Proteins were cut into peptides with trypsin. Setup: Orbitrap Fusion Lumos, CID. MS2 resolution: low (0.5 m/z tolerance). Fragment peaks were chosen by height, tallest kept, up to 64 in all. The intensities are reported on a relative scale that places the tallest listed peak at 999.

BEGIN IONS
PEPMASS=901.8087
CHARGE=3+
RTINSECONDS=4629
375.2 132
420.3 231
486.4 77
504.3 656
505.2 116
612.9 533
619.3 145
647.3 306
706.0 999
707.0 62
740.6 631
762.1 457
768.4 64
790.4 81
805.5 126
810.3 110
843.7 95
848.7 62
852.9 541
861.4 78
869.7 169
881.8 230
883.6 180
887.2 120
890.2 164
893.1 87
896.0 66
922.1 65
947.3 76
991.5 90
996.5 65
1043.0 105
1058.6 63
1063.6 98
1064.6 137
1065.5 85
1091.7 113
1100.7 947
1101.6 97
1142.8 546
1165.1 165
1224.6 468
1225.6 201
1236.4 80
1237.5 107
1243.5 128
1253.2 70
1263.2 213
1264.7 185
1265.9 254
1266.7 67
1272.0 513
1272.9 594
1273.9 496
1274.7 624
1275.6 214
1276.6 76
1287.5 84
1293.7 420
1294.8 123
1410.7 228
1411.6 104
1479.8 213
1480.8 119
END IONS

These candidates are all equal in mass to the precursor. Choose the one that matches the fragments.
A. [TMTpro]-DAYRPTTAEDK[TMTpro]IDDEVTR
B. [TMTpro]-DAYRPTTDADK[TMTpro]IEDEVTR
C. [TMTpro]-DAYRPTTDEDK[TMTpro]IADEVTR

Candidate B.

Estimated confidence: 99%
Ion assignments: 375.2 y3; 504.3 y4; 619.3 y5; 861.4 y7; 1293.7 y8; 1479.8 y10; 740.6 y10++; 848.7 y12++; 947.3 y14++; 1142.8 y17++; 762.1 y17+++; 420.3 b1; 1224.6 b8; 612.9 b8++; 1410.7 b10; 706.0 b10++; 922.1 b11++; 1043.0 b13++; 1100.7 b14++; 1165.1 b15++; 486.4 y4-H2O; 890.2 y13-H2O++; 991.5 b6-NH3; 810.3 b16+++ or b4; 1091.7 b14-H2O++ or b7-H2O; 896.0 precursor-H2O+++; 505.2 y4 iso1; 1225.6 b8 iso1; 1294.8 y8 iso1; 1411.6 b10 iso1; 1480.8 y10 iso1